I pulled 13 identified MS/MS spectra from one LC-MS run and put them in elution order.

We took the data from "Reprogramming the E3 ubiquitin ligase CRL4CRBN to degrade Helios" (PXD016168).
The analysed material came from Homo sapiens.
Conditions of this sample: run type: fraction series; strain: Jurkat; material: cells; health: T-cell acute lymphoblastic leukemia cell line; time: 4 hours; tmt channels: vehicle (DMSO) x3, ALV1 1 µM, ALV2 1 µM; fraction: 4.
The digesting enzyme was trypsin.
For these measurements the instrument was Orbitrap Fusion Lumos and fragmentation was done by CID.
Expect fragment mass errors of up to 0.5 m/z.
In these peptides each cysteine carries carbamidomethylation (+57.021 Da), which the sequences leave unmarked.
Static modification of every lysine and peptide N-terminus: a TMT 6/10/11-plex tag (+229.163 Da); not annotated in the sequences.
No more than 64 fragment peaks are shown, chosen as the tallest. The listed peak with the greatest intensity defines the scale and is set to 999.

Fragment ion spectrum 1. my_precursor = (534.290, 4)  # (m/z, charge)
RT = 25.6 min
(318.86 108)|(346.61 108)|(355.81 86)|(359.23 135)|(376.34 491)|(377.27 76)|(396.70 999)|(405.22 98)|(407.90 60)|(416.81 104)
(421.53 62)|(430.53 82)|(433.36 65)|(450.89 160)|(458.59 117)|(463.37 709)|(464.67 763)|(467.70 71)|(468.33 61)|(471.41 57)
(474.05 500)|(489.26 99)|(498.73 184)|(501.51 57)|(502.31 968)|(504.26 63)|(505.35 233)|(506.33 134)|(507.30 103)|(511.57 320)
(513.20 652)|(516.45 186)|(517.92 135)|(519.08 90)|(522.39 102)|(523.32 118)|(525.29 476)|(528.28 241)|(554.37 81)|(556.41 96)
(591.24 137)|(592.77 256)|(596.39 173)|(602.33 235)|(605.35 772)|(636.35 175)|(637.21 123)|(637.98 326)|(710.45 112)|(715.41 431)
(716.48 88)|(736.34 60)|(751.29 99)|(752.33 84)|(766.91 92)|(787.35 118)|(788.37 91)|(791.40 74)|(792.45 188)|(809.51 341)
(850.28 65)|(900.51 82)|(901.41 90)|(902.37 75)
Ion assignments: 359.23 y_3 +ALR | 602.33 y_5 +QD | 715.41 y_6 +L | 463.37 y_8^2 +PL | 637.98 y_11^2 +PDH | 471.41 y_12^3 +H | 468.33 b_2 +HT | 636.35 b_4 +PA | 318.86 b_4^2 | 605.35 b_9^2 | 710.45 b_11^2 +PL | 766.91 b_12^2 +L | 511.57 b_12^3 | 596.39 b_9-H2O^2 | 716.48 y_6 isotope
Top hit: HTPASHPDHPLLQDALR
Estimated confidence: 99%
Order not fixed by the main ion series: H1-T2, P3-A4, P7-H9, P10-L11, Q13-D14, A15-R17

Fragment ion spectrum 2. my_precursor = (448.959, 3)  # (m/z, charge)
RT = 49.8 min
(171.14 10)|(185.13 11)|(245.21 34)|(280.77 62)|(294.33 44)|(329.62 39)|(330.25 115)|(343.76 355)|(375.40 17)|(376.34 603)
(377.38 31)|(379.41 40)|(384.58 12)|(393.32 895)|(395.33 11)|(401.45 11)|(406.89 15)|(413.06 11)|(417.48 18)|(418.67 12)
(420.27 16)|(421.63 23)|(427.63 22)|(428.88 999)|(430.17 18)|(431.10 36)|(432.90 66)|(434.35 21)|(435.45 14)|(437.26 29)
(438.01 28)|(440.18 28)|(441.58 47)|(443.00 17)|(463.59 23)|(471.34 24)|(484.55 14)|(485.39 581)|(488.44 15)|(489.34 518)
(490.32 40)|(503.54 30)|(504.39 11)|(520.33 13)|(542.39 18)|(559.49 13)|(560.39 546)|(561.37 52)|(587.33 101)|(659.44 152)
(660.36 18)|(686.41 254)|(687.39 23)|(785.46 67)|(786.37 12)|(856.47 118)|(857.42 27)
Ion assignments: 376.34 y_1 +K | 489.34 y_2 +I | 245.21 y_2^2 | 560.39 y_3 +A | 280.77 y_3^2 | 659.44 y_4 +V | 330.25 y_4^2 | 587.33 b_3 +TQQ | 686.41 b_4 +V | 343.76 b_4^2 | 785.46 b_5 +V | 393.32 b_5^2 | 856.47 b_6 +A | 428.88 b_6^2 | 485.39 b_7^2 +I | 471.34 y_2-H2O | 377.38 y_1 isotope | 490.32 y_2 isotope | 561.37 y_3 isotope | 660.36 y_4 isotope | 687.39 b_4 isotope | 786.37 b_5 isotope | 857.42 b_6 isotope
Top hit: TQQVVAIK
Estimated confidence: 99%
Order not fixed by the main ion series: T1-Q3

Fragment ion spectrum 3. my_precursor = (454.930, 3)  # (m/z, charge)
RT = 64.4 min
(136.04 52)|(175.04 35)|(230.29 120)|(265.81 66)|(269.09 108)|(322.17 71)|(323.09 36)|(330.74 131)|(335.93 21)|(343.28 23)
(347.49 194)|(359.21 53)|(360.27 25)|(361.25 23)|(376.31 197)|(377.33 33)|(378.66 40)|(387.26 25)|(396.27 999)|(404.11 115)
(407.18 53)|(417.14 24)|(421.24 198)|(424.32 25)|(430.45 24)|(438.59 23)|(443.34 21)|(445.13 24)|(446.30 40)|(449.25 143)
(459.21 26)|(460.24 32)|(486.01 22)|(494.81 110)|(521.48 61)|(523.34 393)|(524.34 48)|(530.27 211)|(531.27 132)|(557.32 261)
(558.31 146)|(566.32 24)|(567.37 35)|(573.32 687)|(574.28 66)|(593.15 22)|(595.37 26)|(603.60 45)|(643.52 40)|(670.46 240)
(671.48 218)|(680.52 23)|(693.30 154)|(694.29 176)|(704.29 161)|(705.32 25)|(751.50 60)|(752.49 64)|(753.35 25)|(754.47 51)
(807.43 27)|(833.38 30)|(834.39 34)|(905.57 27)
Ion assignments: 175.04 y_1 +R | 322.17 y_2 +F | 459.21 y_3 +H | 230.29 y_3^2 | 530.27 y_4 +A | 265.81 y_4^2 | 693.30 y_5 +Y | 347.49 y_5^2 | 404.11 y_6^2 +L | 905.57 y_7 +V | 359.21 b_1 +E | 557.32 b_3 +VV | 670.46 b_4 +L | 521.48 b_7^2 +YAH | 449.25 precursor-H2O^3 | 136.04 Imm-Y
Top hit: EVVLYAHFR
Estimated confidence: 99%
Order not fixed by the main ion series: none

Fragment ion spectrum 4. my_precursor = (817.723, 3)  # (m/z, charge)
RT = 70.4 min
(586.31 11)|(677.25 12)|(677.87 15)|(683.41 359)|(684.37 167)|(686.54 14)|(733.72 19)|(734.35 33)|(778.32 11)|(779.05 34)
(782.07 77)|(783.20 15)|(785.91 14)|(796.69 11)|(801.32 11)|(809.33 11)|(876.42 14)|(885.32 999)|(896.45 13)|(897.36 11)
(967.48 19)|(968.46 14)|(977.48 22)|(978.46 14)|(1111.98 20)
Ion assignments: 683.41 y_6 | 977.48 b_7 | 885.32 b_14^2 | 684.37 y_6 isotope | 978.46 b_7 isotope
Top hit: EM(ox)SADVVCM(ox)SLANVPPGEQR
Estimated confidence: 90%
Order not fixed by the main ion series: E1-V7, C8-V14, P15-R20

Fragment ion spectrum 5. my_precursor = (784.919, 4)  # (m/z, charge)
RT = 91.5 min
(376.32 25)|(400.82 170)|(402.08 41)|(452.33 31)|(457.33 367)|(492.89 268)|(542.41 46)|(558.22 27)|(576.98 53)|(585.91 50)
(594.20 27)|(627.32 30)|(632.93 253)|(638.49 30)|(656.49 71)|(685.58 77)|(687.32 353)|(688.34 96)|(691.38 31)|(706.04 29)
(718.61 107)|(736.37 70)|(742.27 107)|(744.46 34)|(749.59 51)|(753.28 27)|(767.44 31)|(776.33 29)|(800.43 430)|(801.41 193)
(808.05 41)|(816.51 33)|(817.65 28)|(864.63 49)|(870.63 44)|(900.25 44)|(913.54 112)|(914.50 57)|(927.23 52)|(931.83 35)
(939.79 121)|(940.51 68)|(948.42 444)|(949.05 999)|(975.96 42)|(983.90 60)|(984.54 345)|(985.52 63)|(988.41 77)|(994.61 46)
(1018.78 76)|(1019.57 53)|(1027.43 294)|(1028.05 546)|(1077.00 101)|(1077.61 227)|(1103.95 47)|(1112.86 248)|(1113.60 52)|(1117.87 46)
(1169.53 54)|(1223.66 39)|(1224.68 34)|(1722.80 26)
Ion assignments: 452.33 y_7^2 | 808.05 y_14^2 | 864.63 y_15^2 +L | 900.25 y_16^2 +A | 948.42 y_17^2 +P | 632.93 y_17^3 | 983.90 y_18^2 +A | 1027.43 y_19^2 +S | 1077.00 y_20^2 +V | 718.61 y_20^3 | 1112.86 y_21^2 +A | 742.27 y_21^3 | 558.22 b_4 | 687.32 b_5 +E | 800.43 b_6 +L | 400.82 b_6^2 | 913.54 b_7 +L | 457.33 b_7^2 | 984.54 b_8 +A | 492.89 b_8^2 | 1117.87 b_21^2 | 939.79 y_17-H2O^2 or y_17-NH3^2 | 688.34 b_5 isotope | 801.41 b_6 isotope | 914.50 b_7 isotope | 985.52 b_8 isotope
Top hit: EAGAELLAVSAPALQGSRPGETEENVRR
Estimated confidence: 99%
Order not fixed by the main ion series: E1-A4, Q15-E21, T22-R28

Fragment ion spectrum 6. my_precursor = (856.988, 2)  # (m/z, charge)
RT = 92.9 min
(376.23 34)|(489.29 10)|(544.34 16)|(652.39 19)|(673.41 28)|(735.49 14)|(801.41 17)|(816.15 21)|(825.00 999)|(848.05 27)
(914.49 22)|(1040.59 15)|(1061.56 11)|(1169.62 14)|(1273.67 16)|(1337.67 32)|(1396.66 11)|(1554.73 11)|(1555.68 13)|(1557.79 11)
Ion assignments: 376.23 y_1 +K | 489.29 y_2 +I | 652.39 y_3 +Y | 544.34 b_4 | 673.41 b_5 +E | 801.41 b_6 +Q | 914.49 b_7 +L | 1061.56 b_8 +M(ox) | 1337.67 b_10 +YI | 848.05 precursor-H2O^2
Top hit: SAGVEQLM(ox)YIK
Estimated confidence: 90%
Order not fixed by the main ion series: S1-V4

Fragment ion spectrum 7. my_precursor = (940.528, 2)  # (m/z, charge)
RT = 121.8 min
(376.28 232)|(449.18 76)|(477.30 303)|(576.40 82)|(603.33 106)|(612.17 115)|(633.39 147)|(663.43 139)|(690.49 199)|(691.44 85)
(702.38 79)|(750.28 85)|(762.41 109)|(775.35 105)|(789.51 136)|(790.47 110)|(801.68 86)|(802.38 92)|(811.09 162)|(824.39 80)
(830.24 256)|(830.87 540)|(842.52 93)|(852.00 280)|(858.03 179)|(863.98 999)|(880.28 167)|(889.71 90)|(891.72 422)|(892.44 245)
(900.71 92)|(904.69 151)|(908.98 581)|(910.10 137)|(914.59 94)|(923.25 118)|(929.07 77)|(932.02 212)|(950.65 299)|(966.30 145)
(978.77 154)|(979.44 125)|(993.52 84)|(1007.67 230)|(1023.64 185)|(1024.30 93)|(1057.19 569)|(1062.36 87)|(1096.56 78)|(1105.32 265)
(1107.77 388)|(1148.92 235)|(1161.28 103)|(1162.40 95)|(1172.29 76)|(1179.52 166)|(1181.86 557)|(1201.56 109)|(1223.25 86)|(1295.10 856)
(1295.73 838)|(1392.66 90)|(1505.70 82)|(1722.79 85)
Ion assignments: 376.28 y_1 +K | 762.41 y_5 | 891.72 y_6 +E | 603.33 b_3 +LME | 702.38 b_4 +V | 789.51 b_5 +S
Top hit: LMEVSVTESGEIK
Estimated confidence: 90%
Order not fixed by the main ion series: L1-E3, V6-T7, S9-I12

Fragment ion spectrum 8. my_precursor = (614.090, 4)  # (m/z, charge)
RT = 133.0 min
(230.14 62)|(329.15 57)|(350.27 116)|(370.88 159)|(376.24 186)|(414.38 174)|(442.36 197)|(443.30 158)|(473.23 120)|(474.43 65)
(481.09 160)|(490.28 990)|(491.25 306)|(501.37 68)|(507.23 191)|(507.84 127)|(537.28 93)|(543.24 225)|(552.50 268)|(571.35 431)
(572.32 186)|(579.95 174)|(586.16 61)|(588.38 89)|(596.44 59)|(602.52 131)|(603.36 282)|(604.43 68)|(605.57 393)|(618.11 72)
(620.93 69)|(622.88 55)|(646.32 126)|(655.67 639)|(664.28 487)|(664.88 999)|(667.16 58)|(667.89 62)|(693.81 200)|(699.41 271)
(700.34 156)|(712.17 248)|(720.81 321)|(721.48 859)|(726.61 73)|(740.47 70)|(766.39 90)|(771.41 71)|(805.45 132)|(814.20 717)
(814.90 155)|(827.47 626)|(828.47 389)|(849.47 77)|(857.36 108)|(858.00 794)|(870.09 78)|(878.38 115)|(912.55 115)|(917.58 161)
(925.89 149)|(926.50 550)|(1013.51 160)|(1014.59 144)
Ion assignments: 376.24 y_1 +K | 490.28 y_2 +N | 603.36 y_3 +I | 740.47 y_4 +H | 370.88 y_4^2 | 552.50 y_7^2 +TFD | 620.93 y_8^2 +H | 664.28 y_9^2 +S | 720.81 y_10^2 +I | 481.09 y_10^3 | 814.20 y_11^2 +W | 878.38 y_12^2 +Q | 329.15 b_1 +V | 442.36 b_2 +L | 571.35 b_3 +E | 699.41 b_4 +Q | 827.47 b_5 +Q | 1013.51 b_6 +W | 726.61 b_10^2 | 857.36 b_12^2 +FD | 925.89 b_13^2 +H | 655.67 b_14^3 +I | 473.23 y_2-NH3 | 491.25 y_2 isotope | 572.32 b_3 isotope | 604.43 y_3 isotope | 700.34 b_4 isotope | 828.47 b_5 isotope
Top hit: VLEQQWISHTFDHINK
Estimated confidence: 99%
Order not fixed by the main ion series: F11-D12

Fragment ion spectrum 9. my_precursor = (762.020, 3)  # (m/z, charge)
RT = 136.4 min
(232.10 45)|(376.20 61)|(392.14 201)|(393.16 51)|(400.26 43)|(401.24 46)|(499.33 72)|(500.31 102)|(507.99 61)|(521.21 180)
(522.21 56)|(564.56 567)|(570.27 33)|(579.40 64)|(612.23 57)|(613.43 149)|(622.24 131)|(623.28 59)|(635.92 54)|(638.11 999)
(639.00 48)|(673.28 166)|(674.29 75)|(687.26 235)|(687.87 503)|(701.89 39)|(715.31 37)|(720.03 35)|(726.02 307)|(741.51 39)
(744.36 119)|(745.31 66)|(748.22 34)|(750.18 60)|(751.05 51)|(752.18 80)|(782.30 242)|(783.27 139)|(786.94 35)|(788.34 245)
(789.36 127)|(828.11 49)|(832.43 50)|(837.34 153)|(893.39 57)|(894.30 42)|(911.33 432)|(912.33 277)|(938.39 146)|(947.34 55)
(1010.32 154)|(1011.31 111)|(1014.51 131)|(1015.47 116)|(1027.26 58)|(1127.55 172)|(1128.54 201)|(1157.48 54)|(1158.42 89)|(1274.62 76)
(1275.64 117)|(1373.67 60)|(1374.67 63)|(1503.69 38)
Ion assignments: 232.10 y_2 +GR | 392.14 y_3 +C | 521.21 y_4 +E | 622.24 y_5 +T | 782.30 y_6 +C | 911.33 y_7 +E | 1010.32 y_8 +V | 1157.48 y_9 +F | 579.40 y_9^2 | 635.92 y_10^2 +L | 673.28 b_4 | 788.34 b_5 +D | 1014.51 b_7 +PE | 1127.55 b_8 +L | 564.56 b_8^2 | 1274.62 b_9 +F | 638.11 b_9^2 | 1373.67 b_10 +V | 687.26 b_10^2 | 893.39 y_7-H2O | 570.27 y_9-H2O^2 | 938.39 b_14-H2O^2 or b_14-NH3^2 | 393.16 y_3 isotope | 522.21 y_4 isotope | 623.28 y_5 isotope | 674.29 b_4 isotope | 783.27 y_6 isotope | 789.36 b_5 isotope | 912.33 y_7 isotope | 1011.31 y_8 isotope | 1374.67 b_10 isotope
Top hit: NDTLDPELFVECTECGR
Estimated confidence: 99%
Order not fixed by the main ion series: N1-L4, P6-E7, G16-R17

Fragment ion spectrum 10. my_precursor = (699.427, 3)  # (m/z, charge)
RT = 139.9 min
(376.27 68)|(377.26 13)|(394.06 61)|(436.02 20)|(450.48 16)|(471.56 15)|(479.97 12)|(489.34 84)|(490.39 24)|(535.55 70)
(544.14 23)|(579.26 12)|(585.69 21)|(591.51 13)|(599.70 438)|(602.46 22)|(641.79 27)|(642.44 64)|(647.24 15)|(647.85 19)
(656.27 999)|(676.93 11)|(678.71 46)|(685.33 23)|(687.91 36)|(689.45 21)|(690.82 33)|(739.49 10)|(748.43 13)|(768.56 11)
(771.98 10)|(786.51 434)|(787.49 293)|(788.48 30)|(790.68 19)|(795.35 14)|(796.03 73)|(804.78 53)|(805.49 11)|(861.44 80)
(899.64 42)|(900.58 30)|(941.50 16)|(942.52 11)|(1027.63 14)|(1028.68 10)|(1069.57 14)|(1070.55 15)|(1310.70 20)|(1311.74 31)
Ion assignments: 376.27 y_1 +K | 489.34 y_2 +L | 602.46 y_3 +L | 689.45 y_4 +S | 786.51 y_5 +P | 899.64 y_6 +L | 1027.63 y_7 +Q | 941.50 b_7 | 1069.57 b_8 +Q | 535.55 b_8^2 | 599.70 b_9^2 +Q | 1310.70 b_10 +L | 656.27 b_10^2 | 377.26 y_1 isotope | 490.39 y_2 isotope | 900.58 y_6 isotope | 942.52 b_7 isotope | 1028.68 y_7 isotope
Top hit: VLHGYAAQQLPSLLK
Estimated confidence: 99%
Order not fixed by the main ion series: V1-A7

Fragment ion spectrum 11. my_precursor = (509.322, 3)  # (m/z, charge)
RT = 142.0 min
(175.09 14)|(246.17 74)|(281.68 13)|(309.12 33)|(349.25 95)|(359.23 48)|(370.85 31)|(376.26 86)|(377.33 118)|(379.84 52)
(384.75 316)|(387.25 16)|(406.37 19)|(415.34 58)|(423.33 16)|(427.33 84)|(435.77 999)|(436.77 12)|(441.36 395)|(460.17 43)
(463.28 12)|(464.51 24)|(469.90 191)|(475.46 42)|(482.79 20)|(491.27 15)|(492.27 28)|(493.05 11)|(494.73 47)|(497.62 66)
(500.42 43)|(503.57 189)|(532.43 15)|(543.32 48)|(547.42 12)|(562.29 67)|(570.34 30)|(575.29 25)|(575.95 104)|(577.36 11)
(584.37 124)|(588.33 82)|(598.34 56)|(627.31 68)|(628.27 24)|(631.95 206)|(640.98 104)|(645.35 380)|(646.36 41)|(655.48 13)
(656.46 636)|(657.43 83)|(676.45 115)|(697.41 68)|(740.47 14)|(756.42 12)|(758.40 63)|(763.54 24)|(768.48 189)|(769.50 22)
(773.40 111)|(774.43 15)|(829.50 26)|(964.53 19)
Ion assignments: 376.26 y_1 +K | 562.29 y_2 +W | 676.45 y_3 +N | 773.40 y_4 +P | 435.77 y_5^2 +P | 492.27 y_6^2 +L | 598.34 y_8^2 +IV | 543.32 b_3 +TIV | 656.46 b_4 +L | 377.33 b_5^2 +P | 482.79 b_7^2 +PN | 575.95 b_8^2 +W | 359.23 y_1-NH3 | 503.57 precursor-H2O^3 | 657.43 b_4 isotope | 774.43 y_4 isotope
Top hit: TIVLPPNWK
Estimated confidence: 99%
Order not fixed by the main ion series: I2-V3

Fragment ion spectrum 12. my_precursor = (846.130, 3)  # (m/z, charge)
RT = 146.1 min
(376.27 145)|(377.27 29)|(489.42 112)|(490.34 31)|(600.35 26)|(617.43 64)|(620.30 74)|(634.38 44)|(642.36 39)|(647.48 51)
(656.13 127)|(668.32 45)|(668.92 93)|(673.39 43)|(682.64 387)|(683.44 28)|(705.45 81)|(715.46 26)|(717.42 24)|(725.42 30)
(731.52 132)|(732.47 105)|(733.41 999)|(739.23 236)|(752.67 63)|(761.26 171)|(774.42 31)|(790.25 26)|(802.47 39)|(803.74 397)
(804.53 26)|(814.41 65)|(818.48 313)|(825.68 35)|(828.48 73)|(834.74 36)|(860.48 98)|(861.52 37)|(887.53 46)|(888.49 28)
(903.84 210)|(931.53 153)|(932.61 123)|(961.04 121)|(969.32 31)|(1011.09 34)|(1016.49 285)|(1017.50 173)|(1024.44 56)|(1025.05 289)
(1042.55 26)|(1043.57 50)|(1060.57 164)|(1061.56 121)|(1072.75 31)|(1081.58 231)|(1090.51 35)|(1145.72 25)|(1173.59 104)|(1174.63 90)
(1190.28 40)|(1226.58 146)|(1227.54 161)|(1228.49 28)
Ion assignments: 376.27 y_1 +K | 489.42 y_2 +I | 617.43 y_3 +Q | 731.52 y_4 +N | 860.48 y_5 +E | 931.53 y_6 +A | 1060.57 y_7 +E | 1173.59 y_8 +L | 656.13 y_9^2 +H | 761.26 y_11^2 +PL | 825.68 y_12^2 +E | 774.42 b_4 | 887.53 b_5 +L | 1016.49 b_6 +E | 1226.58 b_8 +PL | 682.64 b_9^2 +H | 739.23 b_10^2 +L | 803.74 b_11^2 +E | 903.84 b_13^2 +AE | 1024.44 b_15^2 +NQ | 600.35 y_3-NH3 | 1042.55 y_7-H2O | 1043.57 y_7-NH3 | 377.27 y_1 isotope | 490.34 y_2 isotope | 861.52 y_5 isotope | 888.49 b_5 isotope | 1017.50 b_6 isotope | 1061.56 y_7 isotope | 1174.63 y_8 isotope
Top hit: QWETLEPLHLEAENQIK
Estimated confidence: 99%
Order not fixed by the main ion series: Q1-T4, P7-L8

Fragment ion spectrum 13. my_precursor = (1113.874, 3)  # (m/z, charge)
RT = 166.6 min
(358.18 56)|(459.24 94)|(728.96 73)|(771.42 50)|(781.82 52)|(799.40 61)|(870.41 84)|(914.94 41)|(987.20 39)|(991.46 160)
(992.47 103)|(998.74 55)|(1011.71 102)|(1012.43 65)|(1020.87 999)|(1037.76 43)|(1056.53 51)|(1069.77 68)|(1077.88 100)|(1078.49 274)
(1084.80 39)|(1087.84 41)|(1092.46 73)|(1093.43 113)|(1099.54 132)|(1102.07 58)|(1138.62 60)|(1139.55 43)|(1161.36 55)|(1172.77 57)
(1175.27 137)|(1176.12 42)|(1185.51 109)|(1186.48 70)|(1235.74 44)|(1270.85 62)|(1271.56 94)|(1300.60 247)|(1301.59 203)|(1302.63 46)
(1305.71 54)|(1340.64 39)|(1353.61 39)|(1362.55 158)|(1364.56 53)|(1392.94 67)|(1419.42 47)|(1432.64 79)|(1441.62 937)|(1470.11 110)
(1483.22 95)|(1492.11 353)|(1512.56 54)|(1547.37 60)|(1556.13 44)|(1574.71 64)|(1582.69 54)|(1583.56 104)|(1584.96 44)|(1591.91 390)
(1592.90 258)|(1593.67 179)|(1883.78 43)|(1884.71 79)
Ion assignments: 991.46 y_8 | 1138.62 y_9 +F | 1883.78 y_17 | 1020.87 y_18^2 +R | 1078.49 y_19^2 +D | 1235.74 y_21^2 +WE | 1271.56 y_22^2 +A | 1364.56 y_23^2 +W | 1441.62 y_25^2 +PG | 1492.11 y_26^2 +T | 358.18 b_1 +Q | 459.24 b_2 +T | 799.40 b_5 +PGW | 870.41 b_6 +A | 1056.53 b_7 +W | 1185.51 b_8 +E | 1300.60 b_9 +D | 728.96 b_10^2 +R | 914.94 b_14^2 | 987.20 b_16^2 +GS | 1037.76 b_17^2 +T | 1175.27 b_19^2 +QF | 1362.55 b_22^2 +PYN | 1583.56 b_26^2 | 1011.71 y_18-H2O^2 | 1092.46 b_18-H2O^2 | 771.42 a_5 | 992.47 y_8 isotope | 1139.55 y_9 isotope | 1186.48 b_8 isotope | 1301.59 b_9 isotope
Top hit: QTPGWAWEDRPSSTGSTQFPYNPLTMR
Estimated confidence: 99%
Order not fixed by the main ion series: P3-G4, P11-T14, G15-S16, P20-N22, P23-M26